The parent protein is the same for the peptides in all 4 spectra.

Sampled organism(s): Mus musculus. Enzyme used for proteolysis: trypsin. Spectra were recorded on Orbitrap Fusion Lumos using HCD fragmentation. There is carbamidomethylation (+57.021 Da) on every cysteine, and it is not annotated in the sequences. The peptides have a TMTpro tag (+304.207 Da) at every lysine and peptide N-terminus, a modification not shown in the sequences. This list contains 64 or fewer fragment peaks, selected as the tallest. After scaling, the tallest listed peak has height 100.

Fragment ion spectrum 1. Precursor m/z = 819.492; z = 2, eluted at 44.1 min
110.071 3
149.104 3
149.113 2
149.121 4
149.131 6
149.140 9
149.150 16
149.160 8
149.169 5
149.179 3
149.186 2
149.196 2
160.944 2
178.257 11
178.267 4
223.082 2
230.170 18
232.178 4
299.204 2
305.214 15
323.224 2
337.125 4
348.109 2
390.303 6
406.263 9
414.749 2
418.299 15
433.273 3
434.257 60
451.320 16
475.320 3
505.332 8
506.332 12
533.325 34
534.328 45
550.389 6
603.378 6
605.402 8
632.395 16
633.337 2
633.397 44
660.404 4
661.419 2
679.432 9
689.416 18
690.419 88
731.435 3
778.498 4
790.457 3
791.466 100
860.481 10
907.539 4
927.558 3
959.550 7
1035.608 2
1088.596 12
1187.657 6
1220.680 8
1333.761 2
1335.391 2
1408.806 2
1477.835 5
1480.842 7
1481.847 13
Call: IGQQEVEVK
Conf.: very strong, 99%
Peak annotations: {"y(1)": 451.320, "y(2)": 550.389, "y(3)": 679.432, "y(4)": 778.498, "y(5)": 907.539, "y(6)": 1035.608, "y(8)": 1220.680, "b(1)": 418.299, "b(2)": 475.320, "b(3)": 603.378, "b(4)": 731.435, "b(5)": 860.481, "b(6)": 959.550, "b(7)": 1088.596, "b(8)": 1187.657, "y(3)-H2O": 661.419, "a(1)": 390.303, "intact tag": 305.214}

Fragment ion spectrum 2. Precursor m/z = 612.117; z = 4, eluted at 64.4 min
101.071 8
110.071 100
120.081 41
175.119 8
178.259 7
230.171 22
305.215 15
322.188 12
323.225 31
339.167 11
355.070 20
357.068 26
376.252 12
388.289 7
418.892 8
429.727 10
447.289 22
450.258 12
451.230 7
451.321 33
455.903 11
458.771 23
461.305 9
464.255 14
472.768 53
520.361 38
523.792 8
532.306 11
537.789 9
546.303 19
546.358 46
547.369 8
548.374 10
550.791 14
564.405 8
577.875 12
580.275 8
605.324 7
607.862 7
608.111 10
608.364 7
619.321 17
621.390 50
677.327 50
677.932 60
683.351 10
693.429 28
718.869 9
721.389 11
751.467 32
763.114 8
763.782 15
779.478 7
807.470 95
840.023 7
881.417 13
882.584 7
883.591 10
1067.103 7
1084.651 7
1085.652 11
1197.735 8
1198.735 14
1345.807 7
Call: AAVFNHFISDGVKK
Conf.: very strong, 99%
Peak annotations: {"y(1)": 451.321, "y(4)^2+": 520.361, "y(5)^2+": 577.875, "y(6)^2+": 621.390, "y(7)^2+": 677.932, "y(8)^2+": 751.467, "b(1)": 376.252, "b(2)": 447.289, "b(3)": 546.358, "b(4)": 693.429, "b(5)": 807.470, "b(6)^2+": 472.768, "b(7)^2+": 546.303, "b(6)-NH3^2+": 464.255, "b(7)-NH3^2+": 537.789, "a(5)": 779.478, "prec-NH3^4+": 607.862, "Imm-H": 110.071, "Imm-F": 120.081, "intact tag": 305.215, "prec-NH3^4+ isotope": 608.111, "prec-NH3^4+ 2nd isotope": 608.364}

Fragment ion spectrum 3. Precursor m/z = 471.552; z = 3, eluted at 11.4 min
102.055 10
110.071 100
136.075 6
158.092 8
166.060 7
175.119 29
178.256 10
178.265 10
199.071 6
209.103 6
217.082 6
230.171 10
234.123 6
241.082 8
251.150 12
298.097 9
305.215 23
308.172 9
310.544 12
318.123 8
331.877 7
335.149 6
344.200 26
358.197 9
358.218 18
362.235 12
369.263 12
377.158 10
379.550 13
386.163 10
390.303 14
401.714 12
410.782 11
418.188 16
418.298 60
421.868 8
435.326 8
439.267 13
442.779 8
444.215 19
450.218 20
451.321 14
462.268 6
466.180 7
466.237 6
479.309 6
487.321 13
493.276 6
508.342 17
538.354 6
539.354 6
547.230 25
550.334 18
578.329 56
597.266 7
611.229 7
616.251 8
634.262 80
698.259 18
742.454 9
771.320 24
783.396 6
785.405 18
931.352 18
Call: LCHSEM[Oxidation]CR
Conf.: very strong, 99%
Peak annotations: {"y(1)": 175.119, "y(2)": 335.149, "y(4)": 611.229, "y(5)": 698.259, "b(1)": 418.298, "b(2)": 578.329, "b(3)^2+": 358.197, "b(4)^2+": 401.714, "b(5)^2+": 466.237, "y(1)-NH3": 158.092, "y(2)-NH3": 318.123, "y(3)-CH4SO": 418.188, "y(4)-CH4SO": 547.230, "y(5)-CH4SO": 634.262, "y(6)-CH4SO": 771.320, "y(7)-CH4SO": 931.352, "a(1)": 390.303, "a(2)": 550.334, "prec-CH4SO^3+": 450.218, "Imm-E": 102.055, "Imm-H": 110.071, "intact tag": 305.215}

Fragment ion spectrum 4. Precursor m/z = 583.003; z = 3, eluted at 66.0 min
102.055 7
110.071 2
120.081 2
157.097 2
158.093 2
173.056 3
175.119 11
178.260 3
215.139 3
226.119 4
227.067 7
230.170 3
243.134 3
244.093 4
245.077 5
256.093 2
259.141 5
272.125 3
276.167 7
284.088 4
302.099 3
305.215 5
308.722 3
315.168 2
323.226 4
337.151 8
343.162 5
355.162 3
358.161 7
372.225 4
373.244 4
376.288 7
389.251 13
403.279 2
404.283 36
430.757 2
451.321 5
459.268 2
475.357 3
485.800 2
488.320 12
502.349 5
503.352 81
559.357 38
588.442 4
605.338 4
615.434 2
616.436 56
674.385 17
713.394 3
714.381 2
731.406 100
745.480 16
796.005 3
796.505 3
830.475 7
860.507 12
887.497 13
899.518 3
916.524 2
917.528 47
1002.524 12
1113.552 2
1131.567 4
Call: VVIEDGVGDAVLTR
Conf.: very strong, 99%
Peak annotations: {"y(1)": 175.119, "y(2)": 276.167, "y(3)": 389.251, "y(4)": 488.320, "y(5)": 559.357, "y(6)": 674.385, "y(7)": 731.406, "y(8)": 830.475, "y(9)": 887.497, "y(10)": 1002.524, "y(11)": 1131.567, "b(1)": 404.283, "b(2)": 503.352, "b(3)": 616.436, "b(4)": 745.480, "b(5)": 860.507, "b(6)": 917.528, "y(1)-NH3": 158.093, "y(2)-NH3": 259.141, "y(3)-NH3": 372.225, "y(7)-H2O": 713.394, "y(7)-NH3": 714.381, "y(11)-H2O": 1113.552, "b(6)-H2O": 899.518, "a(1)": 376.288, "a(2)": 475.357, "a(3)": 588.442, "int GV": 157.097, "int DG": 173.056, "int LT": 215.139, "int ED-H2O": 227.067, "int IE": 243.134, "int GDA": 244.093, "int ED": 245.077, "int DGV": 272.125, "int EDG-H2O": 284.088, "int EDG": 302.099, "int VGDA": 343.162, "int IED": 358.161, "Imm-E": 102.055, "intact tag": 305.215}

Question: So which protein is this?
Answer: Complement C3 (C3, P01027).